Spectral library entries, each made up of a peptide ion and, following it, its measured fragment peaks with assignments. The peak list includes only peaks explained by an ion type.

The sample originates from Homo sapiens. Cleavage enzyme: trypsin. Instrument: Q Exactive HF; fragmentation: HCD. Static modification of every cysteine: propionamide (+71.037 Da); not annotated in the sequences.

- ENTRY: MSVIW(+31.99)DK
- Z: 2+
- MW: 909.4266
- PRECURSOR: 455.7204
m/z | intensité | attribution
---: | ---: | ---:
104.053 | 100 | immonium M
86.097 | 58 | immonium L/I
72.081 | 52 | immonium V
191.084 | 27 | a2+
129.102 | 23 | y1-H2O+
84.081 | 22 | immonium K-NH3
147.112 | 18 | y1+
593.290 | 16 | y4+
463.181 | 16 | y3-NH3+
480.208 | 15 | y3+
219.079 | 15 | b2+
262.138 | 13 | y2+
130.086 | 10 | y1-NH3+
159.112 | 8 | SV-CO internal
201.068 | 8 | b2-H2O+
300.138 | 8 | b3-H2O+
187.107 | 8 | SV internal
185.164 | 7 | VI-CO internal
779.391 | 5 | y6+
447.188 | 4 | IW(+31.99)D internal
88.040 | 4 | immonium D
692.360 | 4 | y5+
213.159 | 4 | VI internal
332.160 | 3 | IW(+31.99) internal
334.103 | 3 | W(+31.99)D internal
169.097 | 3 | SV-H2O internal
$$$$
Confidence: probable, 90%

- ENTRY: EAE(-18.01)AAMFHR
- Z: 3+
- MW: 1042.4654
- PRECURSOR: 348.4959
m/z | intensité | attribution
---: | ---: | ---:
459.244 | 100 | y3+
84.045 | 70 | immonium E-H2O
102.055 | 68 | a1+
175.118 | 65 | y1+
104.053 | 64 | immonium M
183.076 | 58 | b2-H2O+
312.176 | 57 | y2+
590.284 | 40 | y4+
295.646 | 31 | y4++
331.164 | 28 | y5++
120.081 | 28 | immonium F
115.086 | 27 | AA-CO internal
110.071 | 23 | immonium H
173.091 | 23 | a2+
175.089 | 22 | AM-CO internal
230.126 | 19 | y3++
661.318 | 17 | y5+
201.086 | 14 | b2+
312.120 | 13 | b3+
422.199 | 12 | y7++
143.081 | 12 | AA internal
366.682 | 10 | y6++
295.151 | 8 | y2-NH3+
285.133 | 8 | FH internal
156.592 | 7 | y2++
203.084 | 7 | AM internal
254.112 | 6 | AE(-18.01)A internal
442.216 | 6 | y3-NH3+
158.092 | 6 | y1-NH3+
112.087 | 5 | immonium R-NH3
257.138 | 4 | FH-CO internal
732.354 | 4 | y6+
284.124 | 4 | a3+
$$$$
Confidence: probable, 90%

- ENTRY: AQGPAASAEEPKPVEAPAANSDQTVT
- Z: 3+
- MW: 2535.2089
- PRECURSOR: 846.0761
m/z | intensité | attribution
---: | ---: | ---:
200.102 | 100 | b2+
622.354 | 71 | PKPVEA internal
183.076 | 60 | b2-NH3+
408.183 | 56 | b5-NH3+
556.233 | 56 | PAANSD internal
912.404 | 55 | b10+
257.123 | 47 | b3+
496.253 | 43 | b6+
337.149 | 42 | b4-NH3+
1533.744 | 41 | b16+
354.176 | 39 | b4+
201.122 | 36 | y2-H2O+
397.208 | 34 | PVEA internal
297.155 | 33 | GPAA internal
240.133 | 31 | PAA internal
219.133 | 28 | y2+
226.118 | 28 | GPA internal
1150.529 | 25 | b24-H2O++
783.361 | 25 | b9+
425.212 | 24 | b5+
551.317 | 24 | PKPVE internal
894.399 | 21 | b10-H2O+
943.953 | 12 | b20++
886.941 | 12 | b19++
1003.471 | 11 | y10+
851.420 | 11 | b18++
$$$$
Confidence: confident, 99%